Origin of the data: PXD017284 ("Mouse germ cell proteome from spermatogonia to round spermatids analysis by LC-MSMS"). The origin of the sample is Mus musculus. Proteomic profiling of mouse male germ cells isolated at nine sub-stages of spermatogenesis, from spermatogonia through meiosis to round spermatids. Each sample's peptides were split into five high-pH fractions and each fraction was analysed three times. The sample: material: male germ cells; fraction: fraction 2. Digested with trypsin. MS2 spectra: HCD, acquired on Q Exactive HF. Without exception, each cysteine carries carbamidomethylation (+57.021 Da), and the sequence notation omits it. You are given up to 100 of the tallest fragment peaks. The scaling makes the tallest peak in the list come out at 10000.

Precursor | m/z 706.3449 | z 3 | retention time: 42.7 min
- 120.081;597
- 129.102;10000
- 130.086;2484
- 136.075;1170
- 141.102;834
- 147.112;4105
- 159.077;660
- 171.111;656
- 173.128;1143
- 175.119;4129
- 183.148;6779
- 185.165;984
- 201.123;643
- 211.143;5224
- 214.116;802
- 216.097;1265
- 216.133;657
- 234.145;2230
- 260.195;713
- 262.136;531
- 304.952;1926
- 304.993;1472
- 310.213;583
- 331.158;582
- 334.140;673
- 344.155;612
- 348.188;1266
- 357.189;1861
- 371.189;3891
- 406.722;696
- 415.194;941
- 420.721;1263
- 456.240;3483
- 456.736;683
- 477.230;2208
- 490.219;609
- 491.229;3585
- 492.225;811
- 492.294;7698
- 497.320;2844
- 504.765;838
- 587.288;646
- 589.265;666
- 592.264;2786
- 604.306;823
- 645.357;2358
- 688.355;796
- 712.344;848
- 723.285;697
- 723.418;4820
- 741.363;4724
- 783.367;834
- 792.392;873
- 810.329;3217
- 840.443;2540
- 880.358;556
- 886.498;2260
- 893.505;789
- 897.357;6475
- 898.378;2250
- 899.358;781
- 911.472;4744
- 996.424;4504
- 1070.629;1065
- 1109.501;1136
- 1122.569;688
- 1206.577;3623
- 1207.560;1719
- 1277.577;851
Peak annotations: y1 (147.112), y2 (234.145), y3 (348.188), y4 (477.230), y5 (592.264), y6 (723.285), y7 (810.329), y8 (897.357), y9 (996.424), y10 (1109.501), y11 (1206.577), b5 (604.306), b6 (741.363), b6^2+ (371.189), b7 (840.443), b7^2+ (420.721), b8 (911.472), b8^2+ (456.240), b9^2+ (504.765), y1-18 (129.102), y1-17 (130.086), y2-18 (216.133), y3-17 (331.158), b5-17 (587.288), b12-18^2+ (645.357), VA internal (171.111), PL-28 internal (183.148), PL internal (211.143), PLV internal (310.213), Imm-F (120.081)
Possible identities: {"KFAQEHVAPLVSSMDENSK": "near certain"}
Modified residues: none
Elemental formula: C91H145N25O31S
Calculated monoisotopic mass: 2116.0259 Da
Precursor error: -6.2 ppm
Organism: Mus musculus
Observed mass: 2116.013 Da
Order not fixed by the main ion series: K1-E5